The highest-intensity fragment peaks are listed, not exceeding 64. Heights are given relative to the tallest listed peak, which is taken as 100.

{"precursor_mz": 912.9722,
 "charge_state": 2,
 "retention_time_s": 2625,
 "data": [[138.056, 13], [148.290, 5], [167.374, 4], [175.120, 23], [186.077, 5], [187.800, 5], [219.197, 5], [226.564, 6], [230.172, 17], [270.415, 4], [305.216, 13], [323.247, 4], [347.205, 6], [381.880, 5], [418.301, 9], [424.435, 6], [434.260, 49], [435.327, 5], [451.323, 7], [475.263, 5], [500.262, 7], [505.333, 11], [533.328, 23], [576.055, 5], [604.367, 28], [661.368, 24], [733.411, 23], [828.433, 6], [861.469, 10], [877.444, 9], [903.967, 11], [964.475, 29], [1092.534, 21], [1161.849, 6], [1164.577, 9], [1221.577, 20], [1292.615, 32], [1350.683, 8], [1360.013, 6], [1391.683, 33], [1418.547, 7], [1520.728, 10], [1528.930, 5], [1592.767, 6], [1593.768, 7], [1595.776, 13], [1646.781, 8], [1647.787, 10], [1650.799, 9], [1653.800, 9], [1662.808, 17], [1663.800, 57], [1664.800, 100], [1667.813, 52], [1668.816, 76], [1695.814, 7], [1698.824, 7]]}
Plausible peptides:
#1 [+304.2071]-EVAEQSSESVQTAR: almost certain, 99%
PTMs: a TMTpro tag on the N-terminus
Elemental formula: C68[13C]7H126N20[15N]2O30
Monoisotopic mass: 1823.9186 Da
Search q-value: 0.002
Protein: Epsin-2 (Epn2, Q8CHU3)
Position in protein: 232-245
Taxon: Mus musculus
Observed mass: 1823.930 Da
Marked peaks: b1 434.260; y13 1391.683; y12 1292.615; y9 964.475; b3 604.367; y6 661.368; y1 175.120; b4 733.411; b2 533.328; y10 1092.534; y11 1221.577; tag ion 305.216; prec-H2O(2+) 903.967; a2 505.333; b5 861.469; b8 1164.577; y8 877.444; b10 1350.683; y3 347.205; y4 475.263

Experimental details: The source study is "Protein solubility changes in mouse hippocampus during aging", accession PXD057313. This one is from Mus musculus. The sample: run type: fraction series; material: hippocampus; fraction: 13. Digestion of the proteins employed trypsin. How were the spectra acquired? On Orbitrap Exploris 480, using HCD.